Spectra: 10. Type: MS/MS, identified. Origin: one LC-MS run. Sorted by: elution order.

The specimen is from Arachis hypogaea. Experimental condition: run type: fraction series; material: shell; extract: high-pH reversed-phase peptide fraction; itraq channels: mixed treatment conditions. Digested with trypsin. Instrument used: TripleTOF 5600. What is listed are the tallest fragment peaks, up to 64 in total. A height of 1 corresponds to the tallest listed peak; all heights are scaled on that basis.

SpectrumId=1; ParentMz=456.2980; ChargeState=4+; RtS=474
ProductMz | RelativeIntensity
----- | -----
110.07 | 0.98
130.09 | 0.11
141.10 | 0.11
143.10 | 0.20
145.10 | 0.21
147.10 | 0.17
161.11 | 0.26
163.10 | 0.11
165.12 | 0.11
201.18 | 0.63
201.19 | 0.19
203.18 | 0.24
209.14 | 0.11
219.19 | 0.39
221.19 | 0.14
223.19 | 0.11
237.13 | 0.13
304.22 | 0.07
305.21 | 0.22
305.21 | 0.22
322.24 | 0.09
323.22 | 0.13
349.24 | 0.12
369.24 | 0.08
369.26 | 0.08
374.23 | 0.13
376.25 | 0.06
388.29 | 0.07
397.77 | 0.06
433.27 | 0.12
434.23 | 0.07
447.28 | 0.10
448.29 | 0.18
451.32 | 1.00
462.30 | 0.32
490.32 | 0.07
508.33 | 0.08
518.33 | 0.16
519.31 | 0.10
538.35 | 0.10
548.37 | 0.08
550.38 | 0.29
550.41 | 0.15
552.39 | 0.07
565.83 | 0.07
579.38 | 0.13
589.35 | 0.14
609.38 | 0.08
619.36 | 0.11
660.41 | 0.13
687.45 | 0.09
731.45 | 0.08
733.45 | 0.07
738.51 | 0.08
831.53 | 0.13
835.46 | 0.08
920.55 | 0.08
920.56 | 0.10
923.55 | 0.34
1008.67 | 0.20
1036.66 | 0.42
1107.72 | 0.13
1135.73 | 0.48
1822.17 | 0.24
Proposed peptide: (itraq8)-K(itraq8)GELVHVK(itraq8)
Confidence: 99%
Also possible: n/a
Molecular formula: C62[13C]21H144N21[15N]3O20; Cleavages seen: 7 of 7
Matched peaks: 451.32 y1, 110.07 imm. H, 1135.73 b5, 1036.66 b4, 462.30 b3^2+, 550.38 y2, 1822.17 p, 1008.67 a4, 687.45 y3, 369.26 b1^2+, 397.77 b2^2+

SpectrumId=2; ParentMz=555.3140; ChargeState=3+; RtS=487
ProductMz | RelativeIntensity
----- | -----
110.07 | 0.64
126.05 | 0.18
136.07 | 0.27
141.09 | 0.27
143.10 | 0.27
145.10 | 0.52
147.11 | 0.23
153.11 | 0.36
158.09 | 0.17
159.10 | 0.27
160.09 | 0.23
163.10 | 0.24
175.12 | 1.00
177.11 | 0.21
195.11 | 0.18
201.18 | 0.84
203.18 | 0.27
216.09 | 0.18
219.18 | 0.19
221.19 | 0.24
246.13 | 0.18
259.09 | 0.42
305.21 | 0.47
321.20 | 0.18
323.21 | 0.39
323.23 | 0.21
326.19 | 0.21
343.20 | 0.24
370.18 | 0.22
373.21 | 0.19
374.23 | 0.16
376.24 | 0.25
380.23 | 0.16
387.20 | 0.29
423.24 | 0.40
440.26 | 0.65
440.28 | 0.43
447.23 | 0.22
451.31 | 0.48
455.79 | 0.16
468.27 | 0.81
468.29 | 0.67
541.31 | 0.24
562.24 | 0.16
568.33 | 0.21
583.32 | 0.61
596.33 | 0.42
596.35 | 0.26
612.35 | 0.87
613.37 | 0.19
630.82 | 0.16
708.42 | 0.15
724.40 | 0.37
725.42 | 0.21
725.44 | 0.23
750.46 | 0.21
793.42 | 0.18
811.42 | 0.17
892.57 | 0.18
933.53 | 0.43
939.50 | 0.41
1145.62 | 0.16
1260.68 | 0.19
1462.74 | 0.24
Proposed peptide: (itraq8)-YQQSQLATPPAR
Confidence: 99%
Also possible: n/a
Molecular formula: C66[13C]7H118N21[15N]O22; Cleavages seen: 10 of 11
Matched peaks: 175.12 y1, 612.35 y6, 468.27 b1, 440.26 y4, 440.28 a1, 596.33 b2, 939.50 b5, 423.24 y4-17, 724.40 b3, 136.07 imm. Y, 541.31 y5, 343.20 y3, 568.33 a2, 326.19 y3-17, 725.42 y7, 793.42 b4-18, 811.42 b4, 708.42 y7-17

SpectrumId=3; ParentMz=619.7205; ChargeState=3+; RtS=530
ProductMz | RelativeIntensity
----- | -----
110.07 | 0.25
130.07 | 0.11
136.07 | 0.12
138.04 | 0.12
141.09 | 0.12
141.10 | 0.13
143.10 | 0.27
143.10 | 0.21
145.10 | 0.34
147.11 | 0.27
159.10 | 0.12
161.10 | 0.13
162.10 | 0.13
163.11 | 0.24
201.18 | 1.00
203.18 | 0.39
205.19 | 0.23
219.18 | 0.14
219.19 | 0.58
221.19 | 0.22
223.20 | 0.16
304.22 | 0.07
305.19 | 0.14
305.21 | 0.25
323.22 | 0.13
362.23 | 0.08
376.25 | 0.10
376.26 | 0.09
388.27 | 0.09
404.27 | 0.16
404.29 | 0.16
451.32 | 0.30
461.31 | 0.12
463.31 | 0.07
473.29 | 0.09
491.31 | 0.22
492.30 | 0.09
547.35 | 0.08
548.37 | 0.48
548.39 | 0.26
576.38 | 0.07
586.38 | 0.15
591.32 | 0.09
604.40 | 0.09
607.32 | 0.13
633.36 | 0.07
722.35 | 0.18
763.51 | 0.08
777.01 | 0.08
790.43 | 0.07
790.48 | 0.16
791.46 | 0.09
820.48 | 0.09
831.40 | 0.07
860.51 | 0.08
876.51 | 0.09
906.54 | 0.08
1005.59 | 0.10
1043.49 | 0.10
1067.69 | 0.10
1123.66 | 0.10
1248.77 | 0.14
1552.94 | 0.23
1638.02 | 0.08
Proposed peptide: (itraq8)-VSLADSK(itraq8)PK(itraq8)
Confidence: 90%
Also possible: n/a
Molecular formula: C62[13C]21H145N20[15N]3O23; Cleavages seen: 5 of 8
Matched peaks: 548.37 y2, 451.32 y1, 491.31 b2, 790.48 b5, 586.38 b3-18, 1067.69 y4, 604.40 b3

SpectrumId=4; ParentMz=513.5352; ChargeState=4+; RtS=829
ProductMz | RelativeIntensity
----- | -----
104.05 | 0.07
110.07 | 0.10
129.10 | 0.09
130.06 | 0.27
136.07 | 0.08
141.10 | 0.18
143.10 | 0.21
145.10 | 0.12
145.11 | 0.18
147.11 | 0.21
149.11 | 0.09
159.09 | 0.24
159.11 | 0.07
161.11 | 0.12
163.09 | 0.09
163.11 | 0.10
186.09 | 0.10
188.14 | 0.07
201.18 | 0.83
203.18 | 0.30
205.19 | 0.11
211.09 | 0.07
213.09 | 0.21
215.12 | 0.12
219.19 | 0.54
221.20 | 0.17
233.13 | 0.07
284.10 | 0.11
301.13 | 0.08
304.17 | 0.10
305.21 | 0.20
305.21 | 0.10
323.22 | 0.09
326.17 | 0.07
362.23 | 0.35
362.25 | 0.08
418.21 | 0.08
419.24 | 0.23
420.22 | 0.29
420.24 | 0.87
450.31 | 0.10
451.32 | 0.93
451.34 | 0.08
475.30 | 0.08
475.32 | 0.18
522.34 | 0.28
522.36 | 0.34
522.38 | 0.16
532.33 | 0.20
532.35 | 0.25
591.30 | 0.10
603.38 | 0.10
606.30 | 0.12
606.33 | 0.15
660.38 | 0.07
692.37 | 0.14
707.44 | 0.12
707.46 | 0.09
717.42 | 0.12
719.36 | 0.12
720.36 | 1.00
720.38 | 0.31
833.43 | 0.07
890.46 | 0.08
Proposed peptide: (itraq8)-GLGAGGNPDIGMNAAK(itraq8)
Confidence: 99%
Also possible: n/a
Molecular formula: C73[13C]14H147N25[15N]2O27S; Cleavages seen: 8 of 15
Matched peaks: 451.32 y1, 362.23 b1, 522.36 y2, 532.35 b3, 475.32 b2, 707.44 y4, 717.42 b6, 305.21 intact tag, 603.38 b4, 104.05 imm. M

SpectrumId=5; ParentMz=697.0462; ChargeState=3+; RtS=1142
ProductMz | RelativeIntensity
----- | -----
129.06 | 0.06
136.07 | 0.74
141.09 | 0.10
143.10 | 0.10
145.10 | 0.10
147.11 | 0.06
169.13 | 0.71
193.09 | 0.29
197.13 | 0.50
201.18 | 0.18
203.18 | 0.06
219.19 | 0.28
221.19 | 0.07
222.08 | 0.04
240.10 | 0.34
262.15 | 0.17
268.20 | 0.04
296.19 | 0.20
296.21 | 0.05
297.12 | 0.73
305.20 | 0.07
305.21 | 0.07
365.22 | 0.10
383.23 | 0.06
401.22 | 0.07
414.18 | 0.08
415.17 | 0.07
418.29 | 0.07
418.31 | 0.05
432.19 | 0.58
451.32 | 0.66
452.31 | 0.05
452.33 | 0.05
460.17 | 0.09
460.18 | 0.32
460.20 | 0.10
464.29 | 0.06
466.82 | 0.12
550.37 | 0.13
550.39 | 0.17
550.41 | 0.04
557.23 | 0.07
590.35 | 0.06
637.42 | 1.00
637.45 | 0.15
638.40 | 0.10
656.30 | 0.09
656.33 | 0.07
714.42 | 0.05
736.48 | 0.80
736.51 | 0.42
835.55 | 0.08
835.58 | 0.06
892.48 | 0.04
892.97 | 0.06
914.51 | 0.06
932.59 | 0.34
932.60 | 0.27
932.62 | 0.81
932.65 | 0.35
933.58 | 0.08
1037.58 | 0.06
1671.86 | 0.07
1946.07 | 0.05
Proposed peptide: (itraq8)-IMTSTVDIK(itraq8)DDSR
Confidence: 90%
Also possible: n/a
Molecular formula: C74[13C]14H153N23[15N]2O30S; Cleavages seen: 3 of 12
Matched peaks: 262.15 y2, 305.21 intact tag, 1671.86 y12, 1037.58 y6, 914.51 b11^2+

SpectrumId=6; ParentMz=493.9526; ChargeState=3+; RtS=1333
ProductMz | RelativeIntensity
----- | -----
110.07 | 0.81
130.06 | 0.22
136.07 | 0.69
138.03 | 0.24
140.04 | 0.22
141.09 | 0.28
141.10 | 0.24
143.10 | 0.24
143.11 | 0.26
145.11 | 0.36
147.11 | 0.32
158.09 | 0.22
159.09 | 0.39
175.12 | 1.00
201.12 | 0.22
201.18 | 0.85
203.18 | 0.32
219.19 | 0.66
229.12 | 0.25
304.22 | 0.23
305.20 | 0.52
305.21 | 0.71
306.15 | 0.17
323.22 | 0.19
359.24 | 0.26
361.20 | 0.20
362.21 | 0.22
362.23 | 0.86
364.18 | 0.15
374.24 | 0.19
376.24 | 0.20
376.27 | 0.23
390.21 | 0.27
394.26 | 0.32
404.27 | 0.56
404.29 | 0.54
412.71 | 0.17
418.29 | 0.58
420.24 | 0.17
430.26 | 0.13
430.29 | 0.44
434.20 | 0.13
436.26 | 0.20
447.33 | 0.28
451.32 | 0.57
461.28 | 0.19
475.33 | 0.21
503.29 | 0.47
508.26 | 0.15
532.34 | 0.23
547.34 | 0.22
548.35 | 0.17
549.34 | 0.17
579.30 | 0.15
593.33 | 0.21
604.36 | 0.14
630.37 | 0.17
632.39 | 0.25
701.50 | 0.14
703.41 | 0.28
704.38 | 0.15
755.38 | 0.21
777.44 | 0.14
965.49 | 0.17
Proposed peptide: (itraq8)-LETESLLQSR
Confidence: 99%
Also possible: n/a
Molecular formula: C56[13C]7H110N17[15N]O22; Cleavages seen: 6 of 9
Matched peaks: 175.12 y1, 418.29 b1, 503.29 y4, 703.41 y6, 390.21 y3, 547.34 b2, 630.37 b3-18, 777.44 b4

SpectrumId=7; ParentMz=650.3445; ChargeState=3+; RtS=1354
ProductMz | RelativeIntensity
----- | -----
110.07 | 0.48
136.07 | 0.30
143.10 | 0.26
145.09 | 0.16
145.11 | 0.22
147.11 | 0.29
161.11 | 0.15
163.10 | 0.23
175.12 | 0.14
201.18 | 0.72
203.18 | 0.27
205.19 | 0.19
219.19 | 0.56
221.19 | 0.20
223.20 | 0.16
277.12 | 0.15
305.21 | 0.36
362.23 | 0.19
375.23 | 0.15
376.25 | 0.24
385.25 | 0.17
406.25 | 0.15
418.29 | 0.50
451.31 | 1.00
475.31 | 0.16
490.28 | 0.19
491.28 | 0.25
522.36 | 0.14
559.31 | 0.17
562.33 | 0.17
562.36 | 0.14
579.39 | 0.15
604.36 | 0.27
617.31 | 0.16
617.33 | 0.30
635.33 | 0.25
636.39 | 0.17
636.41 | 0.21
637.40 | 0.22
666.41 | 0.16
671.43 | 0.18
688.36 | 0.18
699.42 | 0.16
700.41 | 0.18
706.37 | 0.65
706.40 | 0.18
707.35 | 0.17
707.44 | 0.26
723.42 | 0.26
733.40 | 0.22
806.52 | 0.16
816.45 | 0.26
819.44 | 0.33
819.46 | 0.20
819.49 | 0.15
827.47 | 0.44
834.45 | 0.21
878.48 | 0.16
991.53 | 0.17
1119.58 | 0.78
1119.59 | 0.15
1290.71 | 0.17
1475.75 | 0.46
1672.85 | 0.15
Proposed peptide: (itraq8)-ADGSAIFEMGNTK(itraq8)
Confidence: 99%
Also possible: n/a
Molecular formula: C70[13C]14H137N21[15N]2O27S; Cleavages seen: 8 of 12
Matched peaks: 451.31 y1, 706.37 b5, 723.42 y4, 491.28 b2, 635.33 b4, 376.25 b1, 819.46 b6, 688.36 b5-18, 706.40 y4-17, 666.41 y3, 617.31 b4-18
Likely interfering peptide: (itraq8)-TVGHAGYELGADASGVVAGGAK(itraq8)/4 at m/z 649.60, with 522.36 y2, 699.42 b4, 827.47 b6, 1119.58 b8, 1475.75 b12

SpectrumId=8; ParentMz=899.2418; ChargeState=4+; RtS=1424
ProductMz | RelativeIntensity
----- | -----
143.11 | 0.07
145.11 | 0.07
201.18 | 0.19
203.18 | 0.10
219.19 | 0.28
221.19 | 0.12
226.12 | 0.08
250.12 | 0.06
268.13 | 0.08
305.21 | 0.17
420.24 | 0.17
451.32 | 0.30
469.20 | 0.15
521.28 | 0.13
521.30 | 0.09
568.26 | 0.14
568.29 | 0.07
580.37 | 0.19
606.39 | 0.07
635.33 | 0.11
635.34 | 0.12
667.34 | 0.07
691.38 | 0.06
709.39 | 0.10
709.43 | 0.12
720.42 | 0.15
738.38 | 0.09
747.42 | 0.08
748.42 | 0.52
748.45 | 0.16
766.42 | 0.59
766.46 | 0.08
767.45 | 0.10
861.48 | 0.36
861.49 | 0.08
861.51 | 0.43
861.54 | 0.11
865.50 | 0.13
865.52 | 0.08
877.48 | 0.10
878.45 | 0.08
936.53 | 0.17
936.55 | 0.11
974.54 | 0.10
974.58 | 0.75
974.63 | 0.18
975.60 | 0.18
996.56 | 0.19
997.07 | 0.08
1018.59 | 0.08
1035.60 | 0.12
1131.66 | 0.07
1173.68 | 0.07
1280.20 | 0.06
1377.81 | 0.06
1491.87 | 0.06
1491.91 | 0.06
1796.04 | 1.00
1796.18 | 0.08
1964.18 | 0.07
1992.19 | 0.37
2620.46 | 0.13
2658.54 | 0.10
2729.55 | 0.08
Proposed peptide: (itraq8)-TDGGILLPSTAQTK(itraq8)PQGGEVVAVGEEK(itraq8)
Confidence: 90%
Also possible: n/a
Molecular formula: C136[13C]21H265N40[15N]3O51; Cleavages seen: 12 of 26
Matched peaks: 974.58 b7, 766.42 y4, 748.42 b5, 1992.19 b14, 451.32 y1, 936.53 y6, 305.21 intact tag, 720.42 a5, 865.50 y5, 521.28 b2, 2620.46 y20, 1035.60 y7, 635.33 b4, 709.39 y3, 2658.54 b21, 2729.55 b22, 1018.59 y7-17, 861.49 b6, 691.38 y3-18, 1280.20 b20^2+

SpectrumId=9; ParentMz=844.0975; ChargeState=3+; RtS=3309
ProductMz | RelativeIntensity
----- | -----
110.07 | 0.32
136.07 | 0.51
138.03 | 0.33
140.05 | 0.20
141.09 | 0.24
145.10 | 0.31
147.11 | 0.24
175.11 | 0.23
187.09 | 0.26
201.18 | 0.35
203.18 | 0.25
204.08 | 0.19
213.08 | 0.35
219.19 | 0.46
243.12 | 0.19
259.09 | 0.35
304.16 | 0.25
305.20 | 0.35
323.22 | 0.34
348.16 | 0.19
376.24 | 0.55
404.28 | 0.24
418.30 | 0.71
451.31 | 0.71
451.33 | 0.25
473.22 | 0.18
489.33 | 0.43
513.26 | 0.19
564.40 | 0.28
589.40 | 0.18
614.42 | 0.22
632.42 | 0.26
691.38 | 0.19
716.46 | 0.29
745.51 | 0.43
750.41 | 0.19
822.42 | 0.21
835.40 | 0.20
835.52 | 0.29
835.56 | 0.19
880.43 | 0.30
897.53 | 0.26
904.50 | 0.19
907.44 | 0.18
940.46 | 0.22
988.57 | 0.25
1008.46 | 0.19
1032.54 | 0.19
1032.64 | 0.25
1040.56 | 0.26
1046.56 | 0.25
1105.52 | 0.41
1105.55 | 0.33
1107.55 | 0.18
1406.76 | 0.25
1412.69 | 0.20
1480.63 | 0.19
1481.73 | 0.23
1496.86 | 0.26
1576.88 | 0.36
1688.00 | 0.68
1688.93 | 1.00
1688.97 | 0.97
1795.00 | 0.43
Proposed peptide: (itraq8)-LITLFSAPDYPQFQATEER
Confidence: 90%
Also possible: n/a
Molecular formula: C109[13C]7H176N27[15N]O35; Cleavages seen: 7 of 18
Matched peaks: 418.30 b1, 136.07 imm. Y, 745.51 b4, 1105.52 y9, 880.43 y7, 632.42 b3, 304.16 y2, 1032.64 b7-18, 614.42 b3-18, 1008.46 y8

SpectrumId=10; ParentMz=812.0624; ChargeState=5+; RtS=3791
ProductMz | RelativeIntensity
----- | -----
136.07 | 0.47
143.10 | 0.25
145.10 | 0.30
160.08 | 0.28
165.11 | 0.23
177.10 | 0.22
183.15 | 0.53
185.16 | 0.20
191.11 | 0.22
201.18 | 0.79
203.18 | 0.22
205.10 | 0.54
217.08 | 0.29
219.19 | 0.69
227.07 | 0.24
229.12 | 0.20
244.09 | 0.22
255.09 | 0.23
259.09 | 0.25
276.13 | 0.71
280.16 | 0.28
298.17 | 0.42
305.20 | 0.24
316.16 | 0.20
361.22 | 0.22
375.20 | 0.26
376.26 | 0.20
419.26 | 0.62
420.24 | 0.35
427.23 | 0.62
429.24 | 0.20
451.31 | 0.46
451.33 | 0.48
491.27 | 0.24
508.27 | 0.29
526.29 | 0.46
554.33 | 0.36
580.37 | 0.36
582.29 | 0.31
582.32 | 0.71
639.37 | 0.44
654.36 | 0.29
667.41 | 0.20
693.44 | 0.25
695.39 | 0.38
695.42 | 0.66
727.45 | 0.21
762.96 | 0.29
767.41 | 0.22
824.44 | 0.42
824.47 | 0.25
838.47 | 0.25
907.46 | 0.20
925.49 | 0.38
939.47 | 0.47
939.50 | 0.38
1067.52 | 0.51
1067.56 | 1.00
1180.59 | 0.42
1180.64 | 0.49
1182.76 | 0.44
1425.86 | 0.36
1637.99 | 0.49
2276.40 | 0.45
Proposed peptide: (itraq8)-NYLEDQLLGFALVPLSEVLLVQDGK(itraq8)LEK(itraq8)
Confidence: 90%
Also possible: n/a
Molecular formula: C166[13C]21H307N42[15N]3O53; Cleavages seen: 13 of 27
Matched peaks: 276.13 int(GFA), 582.32 b2, 419.26 b1, 1067.52 b6, 1637.99 y9, 451.33 y1, 939.47 b5, 526.29 int(PLSEV), 2276.40 y15, 639.37 int(PLSEVL), 1182.76 y5, 824.44 b4, 1425.86 y7, 554.33 a2, 580.37 y2, 762.96 y8^2+, 693.44 y3, 667.41 a3, 429.24 int(LSEV)